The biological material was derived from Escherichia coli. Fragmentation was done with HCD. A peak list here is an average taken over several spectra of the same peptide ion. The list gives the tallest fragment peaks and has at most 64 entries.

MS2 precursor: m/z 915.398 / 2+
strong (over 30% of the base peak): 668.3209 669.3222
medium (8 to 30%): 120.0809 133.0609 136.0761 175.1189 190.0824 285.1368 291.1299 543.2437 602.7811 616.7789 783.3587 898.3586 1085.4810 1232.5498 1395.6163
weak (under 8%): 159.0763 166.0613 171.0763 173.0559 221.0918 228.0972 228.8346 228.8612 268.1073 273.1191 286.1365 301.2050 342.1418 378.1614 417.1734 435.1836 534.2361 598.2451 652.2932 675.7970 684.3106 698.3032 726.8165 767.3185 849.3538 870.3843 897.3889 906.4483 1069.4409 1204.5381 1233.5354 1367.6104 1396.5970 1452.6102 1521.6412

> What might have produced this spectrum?
FHVFHDSTNFYGSTGN (confidence 99%)

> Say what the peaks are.
133.06  y1
190.08  y2
291.13  y3
378.16  y4
435.18  y5
598.25  y6
285.14  b2
783.36  b6
870.38  b7
1085.48  b9
543.24  b9++
1232.55  b10
616.78  b10++
1395.62  b11
698.30  b11++
726.82  b12++
173.06  y2-NH3
273.12  y3-H2O
417.17  y5-H2O
534.24  b9-H2O++
1521.64  b13-H2O
1204.54  a10
1367.61  a11
159.08  internal TG
221.09  internal YG
120.08  F immonium
136.08  Y immonium
286.14  b2 isotope
1233.54  b10 isotope
1396.60  b11 isotope

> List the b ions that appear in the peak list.
b2, b6, b7, b9, b10, b11 and b12.

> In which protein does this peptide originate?
Putative lipoprotein AcfD homolog (yghJ, P0CK95), residues 469 to 484.

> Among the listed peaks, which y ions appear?
y1, y2, y3, y4, y5 and y6.

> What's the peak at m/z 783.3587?
m/z 783.3587 is b6: the first 6 residues (FHVFHD), charge 1+.